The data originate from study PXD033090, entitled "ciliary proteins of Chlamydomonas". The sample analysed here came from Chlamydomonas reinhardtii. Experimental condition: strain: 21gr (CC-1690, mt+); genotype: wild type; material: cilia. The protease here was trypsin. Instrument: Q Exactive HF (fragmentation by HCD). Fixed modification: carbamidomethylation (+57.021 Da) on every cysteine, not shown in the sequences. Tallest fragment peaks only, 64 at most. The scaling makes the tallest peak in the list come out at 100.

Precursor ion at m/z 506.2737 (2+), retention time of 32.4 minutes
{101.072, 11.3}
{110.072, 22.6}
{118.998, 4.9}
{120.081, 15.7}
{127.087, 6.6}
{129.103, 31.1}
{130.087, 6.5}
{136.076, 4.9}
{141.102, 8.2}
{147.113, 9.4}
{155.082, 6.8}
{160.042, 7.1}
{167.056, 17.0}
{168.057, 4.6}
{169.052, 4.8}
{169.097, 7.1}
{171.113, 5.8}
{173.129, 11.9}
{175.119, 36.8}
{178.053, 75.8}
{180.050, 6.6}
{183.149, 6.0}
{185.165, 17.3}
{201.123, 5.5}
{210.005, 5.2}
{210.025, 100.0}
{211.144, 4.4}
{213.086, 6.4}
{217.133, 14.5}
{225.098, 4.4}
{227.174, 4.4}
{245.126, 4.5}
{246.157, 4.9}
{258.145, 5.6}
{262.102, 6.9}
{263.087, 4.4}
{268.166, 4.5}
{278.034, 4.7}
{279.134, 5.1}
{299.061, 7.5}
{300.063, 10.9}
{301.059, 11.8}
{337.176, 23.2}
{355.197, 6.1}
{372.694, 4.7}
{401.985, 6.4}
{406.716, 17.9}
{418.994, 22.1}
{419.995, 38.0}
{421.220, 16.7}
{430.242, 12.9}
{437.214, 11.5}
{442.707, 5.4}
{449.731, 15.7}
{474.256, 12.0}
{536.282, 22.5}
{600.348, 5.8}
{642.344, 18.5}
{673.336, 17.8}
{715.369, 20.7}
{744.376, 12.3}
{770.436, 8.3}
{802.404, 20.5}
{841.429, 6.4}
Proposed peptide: LGPAHVFDR
Chance of being right: 0.99
Other contenders: none close
Molecular formula: C46H70N14O12 | Error: +3.0 ppm | Backbone bonds with an ion: 7 of 8 | Source protein: DUF4476 domain-containing protein (CHLRE_10g424600v5, A0A2K3D9F4) | Precursor neutral mass: 1010.533 Da | Residues the ladder does not order: F7-D8
Ions assigned: y1 (175.119) | y5++ (337.176) | immonium H (110.072) | y4 (536.282) | y5 (673.336) | y7++ (421.220) | immonium F (120.081) | y8++ (449.731) | y6 (744.376) | y3 (437.214) | y7 (841.429) | b2 (171.113) | y6++ (372.694) | b3 (268.166)